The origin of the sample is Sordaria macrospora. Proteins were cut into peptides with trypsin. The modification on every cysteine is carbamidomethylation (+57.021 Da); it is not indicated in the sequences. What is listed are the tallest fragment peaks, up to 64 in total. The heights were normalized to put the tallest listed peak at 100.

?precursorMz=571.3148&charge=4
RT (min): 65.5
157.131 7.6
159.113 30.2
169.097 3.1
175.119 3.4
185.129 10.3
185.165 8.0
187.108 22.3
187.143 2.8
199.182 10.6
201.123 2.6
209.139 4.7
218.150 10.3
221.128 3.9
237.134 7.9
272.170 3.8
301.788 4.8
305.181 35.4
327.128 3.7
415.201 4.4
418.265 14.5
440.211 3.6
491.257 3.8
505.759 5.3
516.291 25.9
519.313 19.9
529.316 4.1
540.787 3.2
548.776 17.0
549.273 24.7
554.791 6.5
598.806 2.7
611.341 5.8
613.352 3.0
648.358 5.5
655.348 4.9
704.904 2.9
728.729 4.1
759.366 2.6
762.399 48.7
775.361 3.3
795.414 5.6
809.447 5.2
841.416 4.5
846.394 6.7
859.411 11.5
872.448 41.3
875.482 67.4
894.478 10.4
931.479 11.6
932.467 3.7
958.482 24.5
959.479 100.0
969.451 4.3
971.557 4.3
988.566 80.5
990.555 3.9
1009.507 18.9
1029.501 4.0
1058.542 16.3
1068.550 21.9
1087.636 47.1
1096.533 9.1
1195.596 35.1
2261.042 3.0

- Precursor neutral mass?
  It is 2281.230 Da, since (m/z − 1.00728) × 4 gives that value.

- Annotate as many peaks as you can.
  218.150 -> y2, 305.181 -> y3, 418.265 -> y4, 519.313 -> y5, 648.358 -> y6, 762.399 -> y7, 875.482 -> y8, 988.566 -> y9, 1087.636 -> y10, 704.904 -> y13++, 187.108 -> b2, 1058.542 -> b10, 1195.596 -> b11, 201.123 -> y2-NH3, 169.097 -> b2-H2O, 159.113 -> a2, 185.129 -> internal AI, 209.139 -> internal HV-CO, 237.134 -> internal HV

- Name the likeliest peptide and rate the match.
  VSSTLDRDAIHVLINETISAK [confident]

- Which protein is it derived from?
  Coatomer subunit delta (SMACR_01924, A0A8S8ZHH7), residues 268 to 288.

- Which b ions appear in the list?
  b2, b10 and b11.

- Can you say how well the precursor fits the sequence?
  Expected m/z 571.3142; deviation +1.0 ppm.